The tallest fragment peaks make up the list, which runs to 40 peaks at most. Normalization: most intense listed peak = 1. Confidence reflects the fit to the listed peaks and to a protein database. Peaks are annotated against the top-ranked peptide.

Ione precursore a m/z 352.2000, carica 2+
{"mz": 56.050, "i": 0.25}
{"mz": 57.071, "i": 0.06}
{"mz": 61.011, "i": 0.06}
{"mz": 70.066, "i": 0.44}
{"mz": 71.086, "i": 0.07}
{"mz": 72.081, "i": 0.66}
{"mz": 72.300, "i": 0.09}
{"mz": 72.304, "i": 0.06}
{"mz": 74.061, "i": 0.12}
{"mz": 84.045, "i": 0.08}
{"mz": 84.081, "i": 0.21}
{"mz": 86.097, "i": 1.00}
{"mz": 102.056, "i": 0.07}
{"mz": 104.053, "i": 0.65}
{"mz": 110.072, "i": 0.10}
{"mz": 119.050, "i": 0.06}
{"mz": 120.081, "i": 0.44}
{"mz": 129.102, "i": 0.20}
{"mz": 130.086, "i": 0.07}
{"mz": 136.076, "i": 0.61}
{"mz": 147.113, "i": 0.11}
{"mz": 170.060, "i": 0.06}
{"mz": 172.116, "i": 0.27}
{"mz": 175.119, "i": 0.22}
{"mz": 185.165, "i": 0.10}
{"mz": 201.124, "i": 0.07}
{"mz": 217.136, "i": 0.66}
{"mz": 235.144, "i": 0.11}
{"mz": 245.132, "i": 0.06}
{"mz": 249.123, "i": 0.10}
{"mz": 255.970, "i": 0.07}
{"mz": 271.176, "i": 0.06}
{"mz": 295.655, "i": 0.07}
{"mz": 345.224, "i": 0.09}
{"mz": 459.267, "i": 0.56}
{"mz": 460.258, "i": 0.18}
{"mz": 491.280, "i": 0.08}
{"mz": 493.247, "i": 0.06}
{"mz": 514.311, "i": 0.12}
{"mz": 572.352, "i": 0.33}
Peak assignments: 175.119 y1+ +R | 345.224 y3+ +VA | 459.267 y5+ +GG | 572.352 y6+ +I | 245.132 b2+ +MI | 217.136 a2+ | 72.081 imm V | 86.097 imm L/I | 104.053 imm M
First choice: MIGGVAR
Confidence in the match: 0.90
Precursor mass error: +1.1 ppm
Explained intensity: 49%
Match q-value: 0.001

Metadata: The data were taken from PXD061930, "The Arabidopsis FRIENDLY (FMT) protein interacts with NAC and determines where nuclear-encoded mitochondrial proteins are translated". Sample: Arabidopsis thaliana. The sample: material: seedlings; time: 8 days growth, 6 h biotin labelling; medium: liquid medium; extract: streptavidin-purified biotinylated proteins, on-bead trypsin digest. The proteins had been digested by trypsin. Data were collected on Q Exactive Plus.